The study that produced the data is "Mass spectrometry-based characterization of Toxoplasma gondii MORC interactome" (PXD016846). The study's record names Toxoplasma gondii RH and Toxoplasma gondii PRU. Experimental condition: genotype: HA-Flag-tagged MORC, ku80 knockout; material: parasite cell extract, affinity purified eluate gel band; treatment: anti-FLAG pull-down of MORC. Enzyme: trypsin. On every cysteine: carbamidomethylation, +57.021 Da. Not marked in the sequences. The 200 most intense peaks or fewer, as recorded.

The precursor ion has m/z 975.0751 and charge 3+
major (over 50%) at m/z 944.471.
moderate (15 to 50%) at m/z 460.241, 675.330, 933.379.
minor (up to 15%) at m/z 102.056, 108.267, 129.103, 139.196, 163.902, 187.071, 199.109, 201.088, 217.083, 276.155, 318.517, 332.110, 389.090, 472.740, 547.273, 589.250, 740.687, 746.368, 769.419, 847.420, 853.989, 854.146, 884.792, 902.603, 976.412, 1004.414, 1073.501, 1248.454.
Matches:
* KSDEESEGAAEDAETDDAEPTAGASPSEK	strong, 90%
Mods: none
Elemental formula: C115H179N31O58
Mass error: +0.8 ppm
Explained intensity: 85%
Protein match: ATP-binding cassette protein subfamily F member 1 (ABC.F1, Q4FAB6)
Species: Toxoplasma gondii
Observed mass: 2922.203 Da
Fragment matches: 276.155 y2, 460.241 y4, 547.273 y5, 675.330 y7, 746.368 y8, 847.420 y9, 944.471 y10, 472.740 y10^2, 1073.501 y11, 589.250 b5, 933.379 b9, 1004.414 b10, 129.103 y1-18, 199.109 b2-17, 187.071 EG internal, 201.088 AE internal, 217.083 ES internal, 332.110 SDE internal, 102.056 Imm-E